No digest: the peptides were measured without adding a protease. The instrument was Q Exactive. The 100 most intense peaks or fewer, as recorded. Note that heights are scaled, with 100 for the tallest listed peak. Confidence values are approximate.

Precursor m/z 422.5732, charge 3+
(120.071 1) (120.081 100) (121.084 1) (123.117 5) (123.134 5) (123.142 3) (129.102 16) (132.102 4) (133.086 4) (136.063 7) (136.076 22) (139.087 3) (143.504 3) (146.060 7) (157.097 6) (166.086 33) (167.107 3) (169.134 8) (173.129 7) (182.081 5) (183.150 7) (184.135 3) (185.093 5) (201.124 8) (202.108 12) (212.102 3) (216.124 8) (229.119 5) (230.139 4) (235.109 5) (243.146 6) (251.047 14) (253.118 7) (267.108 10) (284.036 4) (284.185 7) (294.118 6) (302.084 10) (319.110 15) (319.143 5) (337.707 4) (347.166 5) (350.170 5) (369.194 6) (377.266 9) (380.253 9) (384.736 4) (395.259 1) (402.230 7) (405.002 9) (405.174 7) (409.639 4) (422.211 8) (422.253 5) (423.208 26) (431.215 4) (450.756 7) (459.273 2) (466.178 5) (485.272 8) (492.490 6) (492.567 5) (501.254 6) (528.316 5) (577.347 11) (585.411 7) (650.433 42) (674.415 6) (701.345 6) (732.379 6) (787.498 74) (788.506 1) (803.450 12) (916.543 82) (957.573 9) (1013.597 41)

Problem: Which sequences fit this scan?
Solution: LPRIAVHEPSF
Assignment confidence: confident

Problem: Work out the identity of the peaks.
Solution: 120.08 is Imm-F; 121.08 is Imm-F M+1; 157.10 is internal PS-CO; 166.09 is y1; 183.15 is a2; 185.09 is internal PS; 235.11 is y2-H2O; 253.12 is y2; 267.11 is internal HE; 350.17 is y3; 650.43 is b6; 674.42 is internal PRIAVH; 787.50 is b7; 788.51 is b7 M+1; 916.54 is b8; 1013.60 is b9